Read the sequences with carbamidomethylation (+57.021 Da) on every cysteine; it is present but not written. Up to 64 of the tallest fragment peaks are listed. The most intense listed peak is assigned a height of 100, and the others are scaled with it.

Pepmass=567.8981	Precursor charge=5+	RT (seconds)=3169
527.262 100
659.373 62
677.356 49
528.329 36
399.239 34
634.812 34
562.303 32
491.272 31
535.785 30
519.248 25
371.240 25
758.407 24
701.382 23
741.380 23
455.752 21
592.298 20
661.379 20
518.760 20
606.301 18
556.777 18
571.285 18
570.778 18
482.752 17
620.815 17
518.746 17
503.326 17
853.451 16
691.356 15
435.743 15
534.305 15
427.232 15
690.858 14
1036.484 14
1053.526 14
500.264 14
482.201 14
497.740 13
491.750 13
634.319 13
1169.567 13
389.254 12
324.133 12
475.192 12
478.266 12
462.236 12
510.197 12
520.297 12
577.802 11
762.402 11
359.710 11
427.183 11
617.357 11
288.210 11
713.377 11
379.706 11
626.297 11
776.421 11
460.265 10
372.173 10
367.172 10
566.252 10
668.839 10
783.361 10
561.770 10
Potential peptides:
1. RLEYRGYDSAGLAVVDAEGHMTRLR	90%
Calculated mass: 2834.4246 Da | Backbone bonds with an ion: 13 of 24 | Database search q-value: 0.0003 | Observed mass: 2834.454 Da | Stretches of unproven order: R1-E3, G6-D8, A13-V14, V15-D16, G19-R23, L24-R25
Assigned peaks:
y2	288.210
internal-EGH	324.133
b5++	359.710
a3	371.240
b6-NH3++	379.706
b3	399.239
internal-GHMT	427.183
y7-NH3++	427.232
y7++	435.743
y8-NH3++	491.750
y8++	500.264
b8-NH3++	518.746
b8++	527.262
y4-NH3	528.329
a4	534.305
y9++	535.785
b9-H2O++	561.770
b4	562.303
b9++	570.778
b9++ isotope	571.285
b10++	606.301
b11-NH3++	626.297
y11-NH3++	634.319
b11++	634.812
y5-NH3	659.373
b12++	691.356
b5-NH3	701.382
b6-NH3	758.407
b14++	776.421
y7-NH3	853.451
b8-NH3	1036.484
b8	1053.526

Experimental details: Enzyme: trypsin.